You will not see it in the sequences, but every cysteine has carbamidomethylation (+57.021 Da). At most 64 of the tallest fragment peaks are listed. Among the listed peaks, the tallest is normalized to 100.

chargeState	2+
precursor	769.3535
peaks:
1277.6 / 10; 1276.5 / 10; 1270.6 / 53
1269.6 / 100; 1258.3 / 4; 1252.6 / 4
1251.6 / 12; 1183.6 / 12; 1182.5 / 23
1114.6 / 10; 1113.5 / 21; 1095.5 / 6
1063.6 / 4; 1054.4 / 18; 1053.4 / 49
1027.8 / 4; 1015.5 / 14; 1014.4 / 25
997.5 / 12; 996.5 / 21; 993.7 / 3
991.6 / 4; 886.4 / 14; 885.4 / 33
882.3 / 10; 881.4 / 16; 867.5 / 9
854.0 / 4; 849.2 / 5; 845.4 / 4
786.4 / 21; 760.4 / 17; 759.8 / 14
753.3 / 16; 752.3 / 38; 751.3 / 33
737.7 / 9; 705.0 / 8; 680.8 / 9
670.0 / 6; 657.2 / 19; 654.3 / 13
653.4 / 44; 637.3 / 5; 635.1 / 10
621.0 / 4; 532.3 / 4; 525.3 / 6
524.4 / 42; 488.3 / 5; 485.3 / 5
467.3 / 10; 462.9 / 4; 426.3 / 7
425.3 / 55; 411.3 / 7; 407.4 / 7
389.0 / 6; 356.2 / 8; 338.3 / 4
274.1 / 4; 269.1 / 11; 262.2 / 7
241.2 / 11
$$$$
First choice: (+26)-EISEGDEVEVYSR, 75% or anything else, 25%
Ions assigned: 262.2 (y2), 425.3 (y3), 524.4 (y4), 653.4 (y5), 752.3 (y6), 881.4 (y7), 996.5 (y8), 1053.4 (y9), 1182.5 (y10), 1269.6 (y11), 269.1 (b2), 356.2 (b3), 485.3 (b4), 657.2 (b6), 786.4 (b7), 885.4 (b8), 1014.4 (b9), 1113.5 (b10), 1276.5 (b11), 1251.6 (y11-H2O), 338.3 (b3-H2O), 467.3 (b4-H2O), 1095.5 (b10-H2O), 241.2 (a2), 760.4 (parent-H2O²⁺), 426.3 (y3+i), 525.3 (y4+i), 654.3 (y5+i), 753.3 (y6+i), 882.3 (y7+i), 886.4 (b8+i), 997.5 (y8+i), 1015.5 (b9+i), 1054.4 (y9+i), 1114.6 (b10+i), 1183.6 (y10+i), 1252.6 (y11-H2O+i), 1270.6 (y11+i), 1277.6 (b11+i)

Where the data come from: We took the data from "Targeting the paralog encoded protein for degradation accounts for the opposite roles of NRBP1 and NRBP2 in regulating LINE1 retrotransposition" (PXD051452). This sample is of Homo sapiens origin. Sample details: strain: MCF-7; material: cells; extract: immunoprecipitate, in-gel trypsin digest. Protease: trypsin. Fragment masses are of low resolution, good to about 0.5 m/z.